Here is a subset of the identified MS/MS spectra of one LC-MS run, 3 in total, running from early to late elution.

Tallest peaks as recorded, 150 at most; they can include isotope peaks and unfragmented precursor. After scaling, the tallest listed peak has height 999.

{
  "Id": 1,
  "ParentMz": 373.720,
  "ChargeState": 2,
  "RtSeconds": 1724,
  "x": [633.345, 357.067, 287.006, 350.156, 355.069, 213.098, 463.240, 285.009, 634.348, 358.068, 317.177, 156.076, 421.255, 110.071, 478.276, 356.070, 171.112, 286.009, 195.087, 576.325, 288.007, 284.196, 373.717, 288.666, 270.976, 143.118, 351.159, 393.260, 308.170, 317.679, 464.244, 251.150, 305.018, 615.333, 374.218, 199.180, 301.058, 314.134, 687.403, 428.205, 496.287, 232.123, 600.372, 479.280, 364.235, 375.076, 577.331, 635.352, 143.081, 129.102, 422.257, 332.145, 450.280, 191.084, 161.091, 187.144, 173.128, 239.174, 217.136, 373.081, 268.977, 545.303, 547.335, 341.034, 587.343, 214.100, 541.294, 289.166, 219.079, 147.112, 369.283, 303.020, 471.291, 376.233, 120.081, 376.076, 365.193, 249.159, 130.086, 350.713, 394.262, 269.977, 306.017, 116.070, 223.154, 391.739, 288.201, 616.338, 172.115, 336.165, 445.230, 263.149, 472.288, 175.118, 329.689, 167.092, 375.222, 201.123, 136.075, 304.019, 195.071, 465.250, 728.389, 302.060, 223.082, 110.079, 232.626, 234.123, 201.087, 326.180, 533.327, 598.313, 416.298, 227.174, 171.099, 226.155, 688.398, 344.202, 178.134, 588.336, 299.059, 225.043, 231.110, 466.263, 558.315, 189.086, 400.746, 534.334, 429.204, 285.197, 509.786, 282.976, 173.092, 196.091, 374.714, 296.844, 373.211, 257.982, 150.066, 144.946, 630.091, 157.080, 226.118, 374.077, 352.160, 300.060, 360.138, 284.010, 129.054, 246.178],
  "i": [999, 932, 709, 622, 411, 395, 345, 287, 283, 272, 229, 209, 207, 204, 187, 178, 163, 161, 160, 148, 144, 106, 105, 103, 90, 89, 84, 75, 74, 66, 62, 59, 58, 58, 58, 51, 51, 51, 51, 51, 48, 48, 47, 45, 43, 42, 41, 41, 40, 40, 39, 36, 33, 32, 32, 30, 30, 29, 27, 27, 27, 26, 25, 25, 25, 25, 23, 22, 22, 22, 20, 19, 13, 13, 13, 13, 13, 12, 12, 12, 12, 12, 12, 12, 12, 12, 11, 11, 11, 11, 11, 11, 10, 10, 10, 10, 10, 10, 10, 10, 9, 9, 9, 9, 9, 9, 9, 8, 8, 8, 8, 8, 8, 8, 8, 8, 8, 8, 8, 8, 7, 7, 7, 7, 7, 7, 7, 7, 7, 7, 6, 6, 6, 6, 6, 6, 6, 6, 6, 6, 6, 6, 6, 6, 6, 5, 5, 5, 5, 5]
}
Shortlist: {"IGLIHGH": "99%"}
Protein match: Vacuolar protein sorting-associated protein 29 (VPS29, Q9UBQ0) | Taxon: Homo sapiens
Marked peaks: 110.071 imm H, 143.118 a2, 156.076 y1, 157.080 y1 iso1, 171.112 b2, 172.115 b2 iso1, 195.087 y2-H2O, 196.091 y2-H2O iso1, 199.180 int(LI-CO), 213.098 y2, 214.100 y2 iso1, 223.154 int(IH-CO), 227.174 int(LI), 232.123 y4 2+, 232.626 y4 2+ iso1, 251.150 int(IH), 284.196 b3, 285.197 b3 iso1, 288.666 y5 2+, 289.166 y5 2+ iso1, 308.170 int(IHG), 317.177 y6 2+, 317.679 y6 2+ iso1, 332.145 y3-H2O, 350.156 y3, 351.159 y3 iso1, 352.160 y3 iso2, 364.235 int(LIH), 373.717 prec 2+, 374.218 prec 2+ iso1, 421.255 int(GLIH), 422.257 int(GLIH) iso1, 445.230 y4-H2O, 463.240 y4, 464.244 y4 iso1, 465.250 y4 iso2, 576.325 y5, 577.331 y5 iso1, 633.345 y6, 634.348 y6 iso1, 635.352 y6 iso2

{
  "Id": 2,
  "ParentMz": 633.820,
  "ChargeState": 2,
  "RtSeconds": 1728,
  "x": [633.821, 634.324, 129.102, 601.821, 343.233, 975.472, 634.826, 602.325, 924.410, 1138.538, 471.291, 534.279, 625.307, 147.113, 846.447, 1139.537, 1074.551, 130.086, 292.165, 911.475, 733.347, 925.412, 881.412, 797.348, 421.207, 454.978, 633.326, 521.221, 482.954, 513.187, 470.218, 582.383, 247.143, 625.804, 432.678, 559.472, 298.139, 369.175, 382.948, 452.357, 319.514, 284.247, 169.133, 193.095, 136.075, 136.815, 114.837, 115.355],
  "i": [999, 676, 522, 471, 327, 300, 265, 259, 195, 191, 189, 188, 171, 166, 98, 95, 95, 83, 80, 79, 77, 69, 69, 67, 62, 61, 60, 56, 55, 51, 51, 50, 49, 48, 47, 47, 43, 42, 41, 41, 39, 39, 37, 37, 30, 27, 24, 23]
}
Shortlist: {"KYEIM[Oxidation]DGAPVK": "99%"}
Protein match: Vacuolar protein sorting-associated protein 26A (VPS26A, O75436) | Taxon: Homo sapiens
Marked peaks: 129.102 y1-H2O, 130.086 y1-NH3, 136.075 imm Y, 147.113 y1, 292.165 b2, 343.233 y3, 421.207 b3, 471.291 y5, 601.821 prec-CH4SO 2+, 602.325 prec-CH4SO 2+ iso1, 625.307 prec-NH3 2+, 625.804 prec-NH3 2+ iso1, 633.821 prec 2+, 634.324 prec 2+ iso1, 634.826 prec 2+ iso2, 733.347 y7, 911.475 y9-CH4SO, 924.410 b8, 925.412 b8 iso1, 975.472 y9, 1138.538 y10, 1139.537 y10 iso1

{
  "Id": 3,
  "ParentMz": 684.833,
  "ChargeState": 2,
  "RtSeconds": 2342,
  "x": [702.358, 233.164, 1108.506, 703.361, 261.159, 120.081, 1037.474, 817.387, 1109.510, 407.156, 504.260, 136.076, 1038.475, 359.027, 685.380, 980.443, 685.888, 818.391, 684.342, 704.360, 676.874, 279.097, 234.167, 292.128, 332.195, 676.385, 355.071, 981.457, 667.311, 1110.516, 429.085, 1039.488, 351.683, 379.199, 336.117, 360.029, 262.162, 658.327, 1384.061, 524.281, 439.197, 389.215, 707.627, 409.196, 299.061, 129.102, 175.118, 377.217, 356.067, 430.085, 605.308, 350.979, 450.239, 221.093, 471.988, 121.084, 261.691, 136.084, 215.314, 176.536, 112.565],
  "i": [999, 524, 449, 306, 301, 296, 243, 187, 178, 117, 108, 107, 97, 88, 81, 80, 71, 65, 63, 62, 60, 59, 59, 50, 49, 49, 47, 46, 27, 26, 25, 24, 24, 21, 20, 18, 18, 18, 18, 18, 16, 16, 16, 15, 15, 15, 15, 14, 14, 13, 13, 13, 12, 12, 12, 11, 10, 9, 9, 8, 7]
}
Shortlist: {"FLAGYDPTPTMR": "99%"}
Protein match: Vacuolar protein sorting-associated protein 26A (VPS26A, O75436) | Taxon: Homo sapiens
Marked peaks: 120.081 imm F, 121.084 imm F iso1, 136.076 imm Y, 175.118 y1, 221.093 int(GY), 233.164 a2, 234.167 a2 iso1, 261.159 b2, 262.162 b2 iso1, 279.097 int(YD), 292.128 int(AGY), 332.195 b3, 336.117 int(GYD), 351.683 y6 2+, 389.215 b4, 407.156 int(AGYD), 409.196 y7 2+, 504.260 y4, 605.308 y5, 667.311 b6, 702.358 y6, 703.361 y6 iso1, 704.360 y6 iso2, 817.387 y7, 818.391 y7 iso1, 980.443 y8, 1037.474 y9, 1038.475 y9 iso1, 1039.488 y9 iso2, 1108.506 y10, 1109.510 y10 iso1, 1110.516 y10 iso2

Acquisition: Sampled organism(s): Homo sapiens. Fragmented by HCD.